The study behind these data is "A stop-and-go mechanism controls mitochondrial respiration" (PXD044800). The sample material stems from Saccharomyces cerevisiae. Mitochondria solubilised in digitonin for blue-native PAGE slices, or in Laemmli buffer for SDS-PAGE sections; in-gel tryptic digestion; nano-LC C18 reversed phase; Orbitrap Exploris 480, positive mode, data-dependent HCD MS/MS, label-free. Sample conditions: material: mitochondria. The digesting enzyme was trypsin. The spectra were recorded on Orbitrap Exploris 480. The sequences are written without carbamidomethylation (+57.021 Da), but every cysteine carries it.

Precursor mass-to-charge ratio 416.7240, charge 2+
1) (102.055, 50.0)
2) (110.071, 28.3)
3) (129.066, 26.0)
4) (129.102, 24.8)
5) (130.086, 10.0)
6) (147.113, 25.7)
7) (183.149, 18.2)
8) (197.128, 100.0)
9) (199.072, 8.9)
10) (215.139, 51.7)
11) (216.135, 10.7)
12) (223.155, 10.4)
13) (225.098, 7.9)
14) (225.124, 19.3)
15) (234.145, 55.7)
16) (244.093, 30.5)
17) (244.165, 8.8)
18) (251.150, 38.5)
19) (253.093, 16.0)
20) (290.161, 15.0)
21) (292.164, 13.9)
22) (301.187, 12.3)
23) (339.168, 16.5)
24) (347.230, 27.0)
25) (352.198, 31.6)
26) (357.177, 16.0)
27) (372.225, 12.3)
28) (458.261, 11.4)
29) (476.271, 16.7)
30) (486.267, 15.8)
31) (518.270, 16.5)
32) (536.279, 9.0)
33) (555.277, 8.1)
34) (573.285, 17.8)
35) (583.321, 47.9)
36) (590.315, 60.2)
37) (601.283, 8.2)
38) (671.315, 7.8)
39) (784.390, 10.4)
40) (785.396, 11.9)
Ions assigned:
102.055: a1
129.102: y1-H2O
130.086: y1-NH3
147.113: y1
215.139: a2
216.135: y2-H2O
225.124: b2-H2O
234.145: y2
244.093: int. NE
339.168: b3-H2O
347.230: y3
352.198: y6(2+)
357.177: b3
458.261: y4-H2O
476.271: y4
573.285: y5-NH3
590.315: y5
Call: EINELSK
Match confidence: 99%
Calculated monoisotopic mass: 831.4338 Da | Cleavages seen: 6 of 6 | Protein match: Uncharacterized protein YNR040W (YNR040W, P53736) | Precursor neutral mass: 831.433 Da | Order not shown by the fragments: none